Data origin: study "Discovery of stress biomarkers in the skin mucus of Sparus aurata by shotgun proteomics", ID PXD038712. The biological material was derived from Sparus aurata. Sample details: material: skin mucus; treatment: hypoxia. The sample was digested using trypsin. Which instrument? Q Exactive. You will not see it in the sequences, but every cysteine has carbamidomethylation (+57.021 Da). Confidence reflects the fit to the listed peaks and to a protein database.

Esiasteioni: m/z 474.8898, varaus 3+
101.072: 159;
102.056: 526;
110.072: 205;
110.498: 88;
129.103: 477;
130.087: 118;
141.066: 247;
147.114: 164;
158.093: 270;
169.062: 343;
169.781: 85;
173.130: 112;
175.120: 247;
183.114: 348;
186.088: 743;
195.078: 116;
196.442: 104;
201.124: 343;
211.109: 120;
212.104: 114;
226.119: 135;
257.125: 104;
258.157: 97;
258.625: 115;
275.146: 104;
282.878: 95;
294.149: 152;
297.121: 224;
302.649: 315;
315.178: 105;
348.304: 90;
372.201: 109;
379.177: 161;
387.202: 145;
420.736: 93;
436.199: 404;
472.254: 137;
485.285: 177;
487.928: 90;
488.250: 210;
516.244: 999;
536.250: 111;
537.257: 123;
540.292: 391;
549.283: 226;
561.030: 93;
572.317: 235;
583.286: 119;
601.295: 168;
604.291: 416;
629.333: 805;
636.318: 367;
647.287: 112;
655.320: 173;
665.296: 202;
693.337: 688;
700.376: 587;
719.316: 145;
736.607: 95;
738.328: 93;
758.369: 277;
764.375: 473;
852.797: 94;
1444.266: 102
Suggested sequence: TREELEENQM[Oxidation]K 99%
PTMs: oxidation on M10; Elemental formula: C56H95N17O24S; Bonds covered: 8 of 10; From protein: ATP-binding cassette sub-family F member 2 (ABCF2, A0A671YEQ8); Location: 371-381; Species: Sparus aurata; Measured neutral mass: 1421.648 Da; Order not shown by the fragments: T1-R2, N8-Q9
Fragment annotation:
516.24,b4
629.33,b5
102.06,immonium E
129.10,y1-H2O
758.37,b6
488.25,a4
665.30,y5
601.30,y5-CH4SO
147.11,y1
101.07,immonium Q
294.15,y2
387.20,b3
472.25,y4-CH4SO
130.09,y1-NH3
258.63,b4²⁺
647.29,y5-H2O
536.25,y4
258.16,b2